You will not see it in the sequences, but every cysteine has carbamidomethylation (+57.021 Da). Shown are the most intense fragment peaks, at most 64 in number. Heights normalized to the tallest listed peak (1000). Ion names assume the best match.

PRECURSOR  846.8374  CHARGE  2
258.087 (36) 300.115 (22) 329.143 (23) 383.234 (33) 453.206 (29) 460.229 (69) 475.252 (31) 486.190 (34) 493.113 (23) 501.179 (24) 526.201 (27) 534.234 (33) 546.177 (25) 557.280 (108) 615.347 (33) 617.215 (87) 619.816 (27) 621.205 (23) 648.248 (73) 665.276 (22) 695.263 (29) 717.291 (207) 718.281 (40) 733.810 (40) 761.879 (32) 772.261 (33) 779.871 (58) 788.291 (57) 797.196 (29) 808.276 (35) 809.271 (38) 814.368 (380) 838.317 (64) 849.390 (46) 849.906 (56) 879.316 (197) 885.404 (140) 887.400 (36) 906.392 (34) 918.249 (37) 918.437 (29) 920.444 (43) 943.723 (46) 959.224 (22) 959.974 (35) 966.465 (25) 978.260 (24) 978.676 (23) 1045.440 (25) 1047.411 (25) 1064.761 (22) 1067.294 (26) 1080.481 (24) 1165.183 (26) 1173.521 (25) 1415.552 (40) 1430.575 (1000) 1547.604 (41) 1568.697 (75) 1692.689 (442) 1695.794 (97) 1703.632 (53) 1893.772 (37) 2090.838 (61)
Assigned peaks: y4 460.229, y5 557.280, y7 814.368, y8 885.404, y9 1045.440, y12 1430.575, b5 648.248, b6 808.276, b7 879.316, int DPCQ 501.179
Shortlist: {"FDPCQCAPCPNNGR": "strong"}
Modified residues: only the fixed ones
Error: -0.0 ppm
Cleavages seen: 6 of 13
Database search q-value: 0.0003
Protein match: Complement component C6 (C6, P13671)
Location: 518-531
Species: Homo sapiens
Observed mass: 1691.660 Da
Order not fixed by the main ion series: F1-D2, P3-Q5, P8-C9, N11-R14

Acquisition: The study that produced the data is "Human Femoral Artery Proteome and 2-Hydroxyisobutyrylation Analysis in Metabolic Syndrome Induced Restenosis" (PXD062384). Source species: Homo sapiens. Digest: trypsin. MS instrument: timsTOF Pro. Fragment m/z values are singly charged equivalents where a charge could be assigned, and as recorded otherwise.